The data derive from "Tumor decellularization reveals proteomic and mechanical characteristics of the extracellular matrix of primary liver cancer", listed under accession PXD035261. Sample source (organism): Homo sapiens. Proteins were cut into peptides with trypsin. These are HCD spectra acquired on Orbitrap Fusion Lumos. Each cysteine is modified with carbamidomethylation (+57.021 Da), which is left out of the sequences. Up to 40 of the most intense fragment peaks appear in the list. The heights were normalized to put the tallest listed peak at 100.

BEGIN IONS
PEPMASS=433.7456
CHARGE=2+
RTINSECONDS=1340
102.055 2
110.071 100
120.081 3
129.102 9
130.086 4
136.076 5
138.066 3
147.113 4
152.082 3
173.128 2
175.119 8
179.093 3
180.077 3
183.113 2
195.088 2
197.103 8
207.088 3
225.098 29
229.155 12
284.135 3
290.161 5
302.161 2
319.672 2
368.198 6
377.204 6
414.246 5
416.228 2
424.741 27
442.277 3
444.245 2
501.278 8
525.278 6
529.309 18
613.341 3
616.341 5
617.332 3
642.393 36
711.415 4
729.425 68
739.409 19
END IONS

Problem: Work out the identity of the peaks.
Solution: 110.071 (immonium H); 729.425 (y7); 642.393 (y6); 225.098 (b2); 424.741 (prec-H2O^2+); 529.309 (y5); 229.155 (y2); 197.103 (a2); 368.198 (b7^2+); 414.246 (internal-LSGR); 711.415 (y7-H2O); 442.277 (y4); 207.088 (b2-H2O); 319.672 (b6^2+)

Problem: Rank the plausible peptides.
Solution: HSLSGRPL, probability 0.99